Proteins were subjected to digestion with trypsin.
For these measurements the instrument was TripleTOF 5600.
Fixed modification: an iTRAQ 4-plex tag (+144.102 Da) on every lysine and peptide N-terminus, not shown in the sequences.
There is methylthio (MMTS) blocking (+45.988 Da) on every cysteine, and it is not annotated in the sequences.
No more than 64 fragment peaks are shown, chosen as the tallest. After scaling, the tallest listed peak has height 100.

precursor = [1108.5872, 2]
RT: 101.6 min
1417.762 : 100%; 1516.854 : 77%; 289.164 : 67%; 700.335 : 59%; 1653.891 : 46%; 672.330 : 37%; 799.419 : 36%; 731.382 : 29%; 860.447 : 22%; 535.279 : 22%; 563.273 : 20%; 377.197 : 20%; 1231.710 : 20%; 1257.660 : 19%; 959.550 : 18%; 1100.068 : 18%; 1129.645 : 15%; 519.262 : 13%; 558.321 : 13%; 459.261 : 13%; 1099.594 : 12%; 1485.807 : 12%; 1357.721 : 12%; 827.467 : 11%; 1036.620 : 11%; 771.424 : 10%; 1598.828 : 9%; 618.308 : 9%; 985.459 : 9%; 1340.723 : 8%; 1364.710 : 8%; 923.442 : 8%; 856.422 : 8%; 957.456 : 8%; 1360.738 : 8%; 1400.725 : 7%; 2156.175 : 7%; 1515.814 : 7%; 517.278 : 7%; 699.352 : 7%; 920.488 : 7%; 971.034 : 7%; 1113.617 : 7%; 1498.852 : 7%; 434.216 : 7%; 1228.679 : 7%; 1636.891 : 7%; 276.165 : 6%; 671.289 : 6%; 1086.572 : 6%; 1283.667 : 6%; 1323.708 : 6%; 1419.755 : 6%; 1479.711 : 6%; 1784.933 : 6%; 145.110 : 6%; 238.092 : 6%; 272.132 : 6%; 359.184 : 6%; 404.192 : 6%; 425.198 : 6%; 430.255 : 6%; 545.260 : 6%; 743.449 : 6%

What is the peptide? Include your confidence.
MTWHVGEKVELTIDNR [very high]

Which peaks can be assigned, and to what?
145.110 is intact tag, 272.132 is y2-NH3+, 289.164 is y2+, 359.184 is b2-H2O+, 377.197 is b2+, 404.192 is y3+, 517.278 is y4+, 535.279 is a3+, 545.260 is b3-H2O+, 563.273 is b3+, 618.308 is y5+, 700.335 is b4+, 799.419 is b5+, 827.467 is y13++, 856.422 is b6+, 860.447 is y7+, 920.488 is y14++, 971.034 is y15++, 985.459 is b7+, 1099.594 is precursor-H2O++, 1100.068 is precursor-NH3++, 1231.710 is y9+, 1257.660 is b8+, 1360.738 is y10+, 1400.725 is y11-NH3+, 1417.762 is y11+, 1498.852 is y12-H2O+, 1516.854 is y12+, 1636.891 is y13-NH3+, 1653.891 is y13+